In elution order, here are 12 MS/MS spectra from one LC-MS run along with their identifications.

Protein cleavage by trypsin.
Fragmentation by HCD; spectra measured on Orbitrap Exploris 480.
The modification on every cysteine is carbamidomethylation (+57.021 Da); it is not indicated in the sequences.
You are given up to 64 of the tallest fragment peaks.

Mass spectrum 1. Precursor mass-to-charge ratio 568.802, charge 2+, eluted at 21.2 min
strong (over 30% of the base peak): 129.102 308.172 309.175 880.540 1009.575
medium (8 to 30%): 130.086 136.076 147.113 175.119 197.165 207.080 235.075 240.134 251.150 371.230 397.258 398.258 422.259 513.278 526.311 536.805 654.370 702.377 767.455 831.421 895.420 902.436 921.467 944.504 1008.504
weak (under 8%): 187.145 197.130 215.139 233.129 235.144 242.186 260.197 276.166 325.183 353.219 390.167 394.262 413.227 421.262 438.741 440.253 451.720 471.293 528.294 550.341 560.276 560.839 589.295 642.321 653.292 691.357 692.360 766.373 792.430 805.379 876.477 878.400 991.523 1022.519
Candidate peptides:
1. KIELM[Oxidation]ETTR (90%)
Precursor neutral mass: 1135.589 Da
Fragment matches:
mz,ion
175.119,y1
242.186,b2
276.166,y2
353.219,b3-H2O
371.230,b3
536.805,p-CH4SO++
589.295,y5-CH4SO
653.292,y5
702.377,y6-CH4SO
766.373,y6
831.421,y7-CH4SO
878.400,y7-NH3
895.420,y7
944.504,y8-CH4SO
1008.504,y8

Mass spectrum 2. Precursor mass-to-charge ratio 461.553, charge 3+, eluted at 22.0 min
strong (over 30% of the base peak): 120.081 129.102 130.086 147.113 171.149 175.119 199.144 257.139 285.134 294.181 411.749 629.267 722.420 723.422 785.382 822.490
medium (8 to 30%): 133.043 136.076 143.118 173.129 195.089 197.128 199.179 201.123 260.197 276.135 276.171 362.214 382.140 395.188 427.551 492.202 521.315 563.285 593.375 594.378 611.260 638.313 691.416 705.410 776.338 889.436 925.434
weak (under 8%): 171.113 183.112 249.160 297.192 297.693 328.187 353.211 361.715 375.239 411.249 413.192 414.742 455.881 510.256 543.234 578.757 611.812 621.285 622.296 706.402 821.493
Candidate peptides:
1. CPCHHAVFNLK (99%)
Precursor neutral mass: 1381.637 Da
Fragment matches:
mz,ion
120.081,F immonium
129.102,y1-H2O
130.086,y1-NH3
133.043,a1
147.113,y1
260.197,y2
382.140,b6++
414.742,y7++
455.881,p-NH3+++
521.315,y4
563.285,y9++
611.812,y10++
691.416,y6

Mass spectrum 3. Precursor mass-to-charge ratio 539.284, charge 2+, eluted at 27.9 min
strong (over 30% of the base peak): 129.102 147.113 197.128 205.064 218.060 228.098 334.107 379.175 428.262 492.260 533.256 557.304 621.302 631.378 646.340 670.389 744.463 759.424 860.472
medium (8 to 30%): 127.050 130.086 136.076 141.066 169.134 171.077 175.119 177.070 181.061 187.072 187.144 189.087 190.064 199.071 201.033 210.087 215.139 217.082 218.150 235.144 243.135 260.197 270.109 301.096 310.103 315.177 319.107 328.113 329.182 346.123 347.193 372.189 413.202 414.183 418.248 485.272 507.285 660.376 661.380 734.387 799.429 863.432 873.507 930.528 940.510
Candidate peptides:
1. M[Oxidation]GEIGSQVIK (99%)
Precursor neutral mass: 1076.553 Da
Fragment matches:
mz,ion
129.102,y1-H2O
130.086,y1-NH3
141.066,b2-CH4SO
147.113,y1
177.070,a2
205.064,b2
260.197,y2
270.109,b3-CH4SO
334.107,b3
372.189,GSQV internal
507.285,p-CH4SO++
631.378,y6
744.463,y7
873.507,y8
930.528,y9

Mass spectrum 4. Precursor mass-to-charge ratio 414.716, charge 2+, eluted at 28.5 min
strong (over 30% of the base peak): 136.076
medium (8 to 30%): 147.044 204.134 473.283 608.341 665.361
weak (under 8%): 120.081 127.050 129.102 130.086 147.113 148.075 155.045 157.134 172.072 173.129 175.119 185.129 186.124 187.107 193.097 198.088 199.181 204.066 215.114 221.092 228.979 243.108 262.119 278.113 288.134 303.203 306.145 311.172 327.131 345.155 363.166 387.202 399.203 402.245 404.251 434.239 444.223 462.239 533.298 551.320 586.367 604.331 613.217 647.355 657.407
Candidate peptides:
1. YGGFTVGK (99%)
Precursor neutral mass: 827.417 Da
Fragment matches:
mz,ion
120.081,F immonium
129.102,y1-H2O
130.086,y1-NH3
136.076,Y immonium
147.113,y1
186.124,y2-H2O
187.107,y2-NH3
193.097,a2
204.134,y2
221.092,b2
262.119,GGF internal
278.113,b3
288.134,GFT-H2O internal
303.203,y3
306.145,GFT internal
363.166,GGFT internal
404.251,y4
551.320,y5
608.341,y6
647.355,y7-H2O
665.361,y7

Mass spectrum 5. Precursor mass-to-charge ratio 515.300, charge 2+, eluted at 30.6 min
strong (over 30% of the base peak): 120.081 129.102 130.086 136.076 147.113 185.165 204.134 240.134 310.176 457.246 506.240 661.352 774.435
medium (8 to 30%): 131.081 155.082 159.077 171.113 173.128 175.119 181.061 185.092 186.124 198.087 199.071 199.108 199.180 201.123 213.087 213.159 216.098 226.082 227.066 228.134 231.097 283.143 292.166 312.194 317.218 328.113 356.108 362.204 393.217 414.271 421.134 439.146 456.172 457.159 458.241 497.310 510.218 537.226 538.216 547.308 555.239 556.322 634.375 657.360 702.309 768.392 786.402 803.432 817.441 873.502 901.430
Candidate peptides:
1. VINVEISQK (85%)
Precursor neutral mass: 1028.585 Da
Fragment matches:
mz,ion
129.102,y1-H2O
130.086,y1-NH3
147.113,y1
185.165,a2
213.159,b2
310.176,b3-NH3
362.204,y3
457.246,y8-NH3++
817.441,y7

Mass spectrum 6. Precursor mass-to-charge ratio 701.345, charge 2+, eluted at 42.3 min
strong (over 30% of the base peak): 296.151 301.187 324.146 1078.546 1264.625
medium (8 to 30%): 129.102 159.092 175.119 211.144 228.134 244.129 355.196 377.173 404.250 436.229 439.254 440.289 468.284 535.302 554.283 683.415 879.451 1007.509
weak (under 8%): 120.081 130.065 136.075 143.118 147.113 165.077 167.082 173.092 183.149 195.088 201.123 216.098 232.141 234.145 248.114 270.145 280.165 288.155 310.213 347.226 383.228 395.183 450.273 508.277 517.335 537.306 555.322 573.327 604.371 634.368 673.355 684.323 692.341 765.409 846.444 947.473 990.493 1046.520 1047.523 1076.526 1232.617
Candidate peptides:
1. HWAQNMVVGFGR (99%)
Precursor neutral mass: 1400.675 Da
Fragment matches:
mz,ion
120.081,F immonium
159.092,W immonium
175.119,y1
232.141,y2
296.151,a2
324.146,b2
377.173,b3-H2O
395.183,b3
436.229,y4
535.302,y5
634.368,y6
692.341,p-H2O++
765.409,y7
879.451,y8
990.493,y9-NH3
1007.509,y9
1078.546,y10
1264.625,y11

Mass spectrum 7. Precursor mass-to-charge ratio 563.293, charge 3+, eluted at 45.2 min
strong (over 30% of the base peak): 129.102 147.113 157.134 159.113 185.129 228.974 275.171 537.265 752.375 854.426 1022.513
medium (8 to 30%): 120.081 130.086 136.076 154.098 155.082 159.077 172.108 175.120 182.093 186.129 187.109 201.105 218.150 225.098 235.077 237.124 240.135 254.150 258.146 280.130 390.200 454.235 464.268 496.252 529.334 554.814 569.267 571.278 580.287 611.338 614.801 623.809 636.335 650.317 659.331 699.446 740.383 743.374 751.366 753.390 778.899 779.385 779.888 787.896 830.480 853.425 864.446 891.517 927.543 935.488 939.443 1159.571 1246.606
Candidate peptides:
1. IASVASHSALDVFDGAK (99%)
Precursor neutral mass: 1686.857 Da
Fragment matches:
mz,ion
120.081,F immonium
129.102,y1-H2O
130.086,y1-NH3
147.113,y1
157.134,a2
159.077,AS internal
159.113,SV-CO internal
185.129,b2
187.109,SV internal
218.150,y2
225.098,SH internal
254.150,b3-H2O
258.146,y3-NH3
275.171,y3
390.200,y4
537.265,y5
571.278,y11-H2O++
580.287,y11++
614.801,y12-H2O++
623.809,y12++
636.335,y6
650.317,y13-H2O++
659.331,y13++
743.374,y15-H2O++
751.366,y7
752.375,y15++
753.390,b8
778.899,y16-H2O++
779.385,y16-NH3++
779.888,y16-NH3++ iso1
787.896,y16++
864.446,y8
935.488,y9
1022.513,y10
1159.571,y11
1246.606,y12

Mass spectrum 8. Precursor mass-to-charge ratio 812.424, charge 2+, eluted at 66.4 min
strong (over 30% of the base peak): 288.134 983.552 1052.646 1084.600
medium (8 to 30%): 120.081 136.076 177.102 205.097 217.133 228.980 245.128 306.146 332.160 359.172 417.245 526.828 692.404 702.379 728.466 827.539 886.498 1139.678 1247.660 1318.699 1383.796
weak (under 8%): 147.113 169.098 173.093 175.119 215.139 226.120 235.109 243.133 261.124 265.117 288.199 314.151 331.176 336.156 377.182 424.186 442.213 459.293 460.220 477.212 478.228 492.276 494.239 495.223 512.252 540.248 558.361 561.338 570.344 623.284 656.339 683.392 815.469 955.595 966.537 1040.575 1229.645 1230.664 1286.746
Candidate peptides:
1. GFTAYTPALGLDELR (99%)
Precursor neutral mass: 1622.833 Da
Fragment matches:
mz,ion
120.081,F immonium
136.076,Y immonium
169.098,PA internal
173.093,TA internal
175.119,y1
177.102,a2
205.097,b2
215.139,EL-CO internal
235.109,AY internal
243.133,EL internal
265.117,YT internal
288.134,b3-H2O
288.199,y2
306.146,b3
336.156,TAY internal
359.172,b4-H2O
377.182,b4
417.245,y3
492.276,y9++
512.252,a5
540.248,b5
623.284,b6-H2O
702.379,y6
815.469,y7
886.498,y8
983.552,y9
1084.600,y10
1229.645,y11-H2O
1247.660,y11
1318.699,y12

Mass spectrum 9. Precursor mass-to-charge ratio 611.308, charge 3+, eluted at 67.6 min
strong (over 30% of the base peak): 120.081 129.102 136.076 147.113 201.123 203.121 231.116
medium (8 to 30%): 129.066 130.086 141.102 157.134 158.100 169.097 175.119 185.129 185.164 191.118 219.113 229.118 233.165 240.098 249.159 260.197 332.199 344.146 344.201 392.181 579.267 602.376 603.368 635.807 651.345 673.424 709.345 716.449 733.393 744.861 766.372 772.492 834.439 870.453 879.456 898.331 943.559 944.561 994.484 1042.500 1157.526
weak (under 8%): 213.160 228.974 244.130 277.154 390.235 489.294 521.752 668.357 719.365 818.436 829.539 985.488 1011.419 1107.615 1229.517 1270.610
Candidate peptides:
1. MVIAFLDGDHGGDMILK (99%)
Precursor neutral mass: 1830.902 Da
Fragment matches:
mz,ion
120.081,F immonium
129.102,y1-H2O
130.086,y1-NH3
147.113,y1
203.121,a2
231.116,b2
260.197,y2
332.199,IAF internal
344.201,b3
521.752,y10++
579.267,y11++
635.807,y12++
709.345,y13++
733.393,y7
744.861,y14++
870.453,y8
985.488,y9
1042.500,y10
1157.526,y11
1270.610,y12

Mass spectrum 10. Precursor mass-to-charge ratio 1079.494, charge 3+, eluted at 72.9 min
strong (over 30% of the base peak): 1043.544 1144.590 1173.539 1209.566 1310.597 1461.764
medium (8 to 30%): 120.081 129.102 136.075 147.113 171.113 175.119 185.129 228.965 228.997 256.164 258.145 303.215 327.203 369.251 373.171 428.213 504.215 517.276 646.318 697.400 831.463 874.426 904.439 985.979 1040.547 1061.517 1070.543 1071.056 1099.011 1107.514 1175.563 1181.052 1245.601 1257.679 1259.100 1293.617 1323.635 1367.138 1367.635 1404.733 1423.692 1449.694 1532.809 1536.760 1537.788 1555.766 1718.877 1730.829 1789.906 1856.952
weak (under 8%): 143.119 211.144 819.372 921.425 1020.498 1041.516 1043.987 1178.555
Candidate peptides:
1. SGVDMSEIGFQDYGDVILHPSDVEENVER (90%)
Precursor neutral mass: 3235.460 Da
Fragment matches:
mz,ion
120.081,F immonium
136.075,Y immonium
175.119,y1
517.276,y4
646.318,y5
874.426,y7
904.439,y16++
985.979,y17++
1099.011,y19-NH3++
1107.514,y19++
1173.539,y10
1181.052,y20++
1209.566,y21++
1310.597,y11
1423.692,y12
1536.760,y13

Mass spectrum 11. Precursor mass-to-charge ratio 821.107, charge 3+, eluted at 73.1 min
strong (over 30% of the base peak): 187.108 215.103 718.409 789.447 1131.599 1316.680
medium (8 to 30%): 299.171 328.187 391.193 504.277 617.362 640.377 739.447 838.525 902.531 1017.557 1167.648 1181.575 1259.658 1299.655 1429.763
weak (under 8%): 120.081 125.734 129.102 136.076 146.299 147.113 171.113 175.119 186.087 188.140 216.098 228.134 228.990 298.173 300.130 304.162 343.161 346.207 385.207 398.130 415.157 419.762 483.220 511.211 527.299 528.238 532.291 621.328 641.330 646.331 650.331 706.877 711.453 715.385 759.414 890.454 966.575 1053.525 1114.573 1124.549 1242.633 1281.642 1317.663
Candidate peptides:
1. RGEIALVVQSGGIGAYMLNWAQK (90%)
Precursor neutral mass: 2460.299 Da
Fragment matches:
mz,ion
129.102,y1-H2O
136.076,Y immonium
147.113,y1
346.207,y3
419.762,b8++
527.299,b5
532.291,y4
640.377,b6
646.331,y5
711.453,a7
739.447,b7
759.414,y6
838.525,b8
890.454,y7
966.575,b9
1053.525,y8
1124.549,y9
1167.648,b12
1181.575,y10

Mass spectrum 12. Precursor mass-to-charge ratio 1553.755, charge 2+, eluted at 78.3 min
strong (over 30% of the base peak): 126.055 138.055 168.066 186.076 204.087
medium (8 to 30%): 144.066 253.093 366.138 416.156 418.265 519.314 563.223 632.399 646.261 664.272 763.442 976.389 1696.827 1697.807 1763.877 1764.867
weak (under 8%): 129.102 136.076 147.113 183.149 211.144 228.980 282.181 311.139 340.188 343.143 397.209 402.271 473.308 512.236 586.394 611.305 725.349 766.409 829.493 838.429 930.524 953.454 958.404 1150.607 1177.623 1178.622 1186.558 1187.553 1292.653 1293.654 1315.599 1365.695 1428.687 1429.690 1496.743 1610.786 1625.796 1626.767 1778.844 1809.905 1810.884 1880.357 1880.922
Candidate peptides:
1. NMPLADDVNLDVIAEMTNGYTGADIAALAK (90%)
Precursor neutral mass: 3105.495 Da
Fragment matches:
mz,ion
129.102,y1-H2O
136.076,Y immonium
147.113,y1
343.143,b3
402.271,y4
473.308,y5
586.394,y6
930.524,y10
1150.607,y12
1365.695,y14
1496.743,y15
1610.786,b15
1625.796,y16
1696.827,y17
1809.905,y18